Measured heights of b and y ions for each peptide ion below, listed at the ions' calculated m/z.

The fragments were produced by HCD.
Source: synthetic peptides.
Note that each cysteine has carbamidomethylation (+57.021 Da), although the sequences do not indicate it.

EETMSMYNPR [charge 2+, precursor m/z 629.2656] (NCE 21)
ion at 175.119, 5 (y1)
ion at 259.092, 19 (b2)
ion at 272.172, 39 (y2)
ion at 360.140, 13 (b3)
ion at 386.215, 36 (y3)
ion at 449.699, 4 (y7++)
ion at 500.223, 12 (y8++)
ion at 549.278, 53 (y4)
ion at 578.213, 3 (b5)
ion at 680.318, 43 (y5)
ion at 767.350, 100 (y6)
ion at 872.316, 3 (b7)
ion at 898.391, 23 (y7)
ion at 999.439, 38 (y8)

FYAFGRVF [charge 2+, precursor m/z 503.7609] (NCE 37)
ion at 166.086, 5 (y1)
ion at 265.155, 2 (y2)
ion at 311.139, 14 (b2)
ion at 382.176, 2 (b3)
ion at 421.256, 1 (y3)
ion at 478.277, 18 (y4)
ion at 625.346, 34 (y5)
ion at 696.383, 100 (y6)
ion at 742.367, 1 (b6)
ion at 859.446, 20 (y7)

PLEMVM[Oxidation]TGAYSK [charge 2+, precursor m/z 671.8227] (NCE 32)
ion at 147.113, 30 (y1)
ion at 211.144, 100 (b2)
ion at 234.145, 42 (y2)
ion at 340.187, 77 (b3)
ion at 397.208, 30 (y3)
ion at 436.713, 3 (y8++)
ion at 468.245, 10 (y4)
ion at 471.227, 23 (b4)
ion at 525.267, 25 (y5)
ion at 570.296, 9 (b5)
ion at 623.296, 3 (y11++)
ion at 626.314, 42 (y6)
ion at 717.331, 5 (b6)
ion at 773.350, 22 (y7)
ion at 872.418, 21 (y8)
ion at 875.400, 4 (b8)
ion at 946.437, 7 (b9)
ion at 1003.459, 25 (y9)
ion at 1132.501, 41 (y10)
ion at 1245.585, 15 (y11)

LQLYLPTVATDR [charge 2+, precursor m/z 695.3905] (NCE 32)
ion at 175.119, 10 (y1)
ion at 242.150, 58 (b2)
ion at 290.146, 1 (y2)
ion at 355.234, 25 (b3)
ion at 380.203, 3 (y7++)
ion at 391.194, 1 (y3)
ion at 436.745, 1 (y8++)
ion at 462.231, 4 (y4)
ion at 518.297, 7 (b4)
ion at 561.299, 2 (y5)
ion at 631.381, 2 (b5)
ion at 662.347, 3 (y6)
ion at 759.400, 100 (y7)
ion at 872.484, 32 (y8)
ion at 1035.547, 46 (y9)
ion at 1148.631, 55 (y10)

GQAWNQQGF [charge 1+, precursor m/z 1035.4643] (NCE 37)
ion at 166.086, 22 (y1)
ion at 186.087, 100 (b2)
ion at 223.108, 20 (y2)
ion at 257.124, 78 (b3)
ion at 351.166, 4 (y3)
ion at 443.204, 12 (b4)
ion at 557.247, 15 (b5)
ion at 685.305, 6 (b6)

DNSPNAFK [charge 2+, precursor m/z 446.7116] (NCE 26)
ion at 147.113, 56 (y1)
ion at 230.077, 67 (b2)
ion at 288.661, 5 (y5++)
ion at 294.181, 21 (y2)
ion at 317.109, 17 (b3)
ion at 365.218, 13 (y3)
ion at 479.261, 15 (y4)
ion at 576.314, 100 (y5)
ion at 663.346, 87 (y6)
ion at 777.389, 9 (y7)

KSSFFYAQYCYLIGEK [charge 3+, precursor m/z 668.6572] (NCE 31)
ion at 147.113, 35 (y1)
ion at 216.134, 3 (b2)
ion at 276.155, 8 (y2)
ion at 303.166, 3 (b3)
ion at 333.177, 100 (y3)
ion at 361.708, 2 (y6++)
ion at 380.687, 7 (b6++)
ion at 416.205, 13 (b7++)
ion at 441.723, 9 (y7++)
ion at 446.261, 69 (y4)
ion at 450.235, 16 (b4)
ion at 480.235, 3 (b8++)
ion at 523.255, 5 (y8++)
ion at 559.345, 52 (y5)
ion at 561.766, 3 (b9++)
ion at 597.303, 80 (b5)
ion at 722.408, 80 (y6)
ion at 760.366, 77 (b6)
ion at 831.404, 47 (b7)
ion at 882.439, 84 (y7)
ion at 959.462, 41 (b8)
ion at 1045.502, 72 (y8)
ion at 1122.526, 8 (b9)
ion at 1173.561, 11 (y9)
ion at 1244.598, 5 (y10)
ion at 1282.556, 3 (b10)
ion at 1445.620, 3 (b11)

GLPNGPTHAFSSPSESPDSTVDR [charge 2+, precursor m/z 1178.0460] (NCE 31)
ion at 175.119, 34 (y1)
ion at 268.166, 2 (b3)
ion at 290.146, 5 (y2)
ion at 577.294, 42 (y5)
ion at 774.389, 10 (b8)
ion at 789.374, 14 (y7)
ion at 845.426, 18 (b9)
ion at 859.884, 5 (y16++)
ion at 876.406, 13 (y8)
ion at 958.935, 7 (y18++)
ion at 987.445, 20 (y19++)
ion at 992.495, 11 (b10)
ion at 1044.467, 4 (y20++)
ion at 1092.480, 4 (y10)
ion at 1092.993, 100 (y21++)
ion at 1149.535, 6 (y22++)
ion at 1166.559, 8 (b12)
ion at 1189.533, 32 (y11)
ion at 1276.565, 14 (y12)
ion at 1363.597, 22 (y13)
ion at 1479.686, 4 (b15)
ion at 1510.666, 23 (y14)
ion at 1581.703, 21 (y15)
ion at 1718.762, 6 (y16)
ion at 1778.798, 4 (b18)

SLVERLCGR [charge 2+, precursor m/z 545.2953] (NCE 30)
ion at 175.119, 45 (y1)
ion at 201.123, 100 (b2)
ion at 232.140, 15 (y2)
ion at 300.192, 21 (b3)
ion at 331.182, 93 (y5++)
ion at 392.171, 18 (y3)
ion at 395.703, 4 (y6++)
ion at 445.237, 10 (y7++)
ion at 458.239, 3 (b8++)
ion at 505.255, 39 (y4)
ion at 585.336, 12 (b5)
ion at 698.420, 11 (b6)
ion at 858.450, 11 (b7)
ion at 915.472, 21 (b8)

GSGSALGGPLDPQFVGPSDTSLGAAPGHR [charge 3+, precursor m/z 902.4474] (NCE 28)
ion at 145.061, 3 (b2)
ion at 175.119, 8 (y1)
ion at 289.114, 3 (b4)
ion at 312.178, 3 (y2)
ion at 360.151, 16 (b5)
ion at 389.720, 3 (y8++)
ion at 466.252, 50 (y4)
ion at 473.235, 18 (b6)
ion at 530.257, 8 (b7)
ion at 537.289, 18 (y5)
ion at 587.278, 10 (b8)
ion at 608.326, 12 (y6)
ion at 633.315, 25 (y13++)
ion at 661.826, 45 (y14++)
ion at 665.348, 49 (y7)
ion at 711.360, 8 (y15++)
ion at 778.432, 17 (y8)
ion at 784.894, 4 (y16++)
ion at 797.415, 13 (b10)
ion at 865.464, 18 (y9)
ion at 897.450, 100 (y18++)
ion at 912.442, 36 (b11)
ion at 954.964, 11 (y19++)
ion at 966.512, 14 (y10)
ion at 1060.032, 29 (y21++)
ion at 1081.538, 9 (y11)
ion at 1088.543, 39 (y22++)
ion at 1117.053, 65 (y23++)
ion at 1137.553, 15 (b13)
ion at 1168.571, 5 (y12)
ion at 1173.595, 23 (y24++)
ion at 1209.114, 6 (y25++)
ion at 1265.623, 29 (y13)
ion at 1284.622, 11 (b14)
ion at 1322.645, 60 (y14)
ion at 1324.657, 9 (y28++)
ion at 1383.690, 16 (b15)
ion at 1421.713, 13 (y15)
ion at 1440.712, 7 (b16)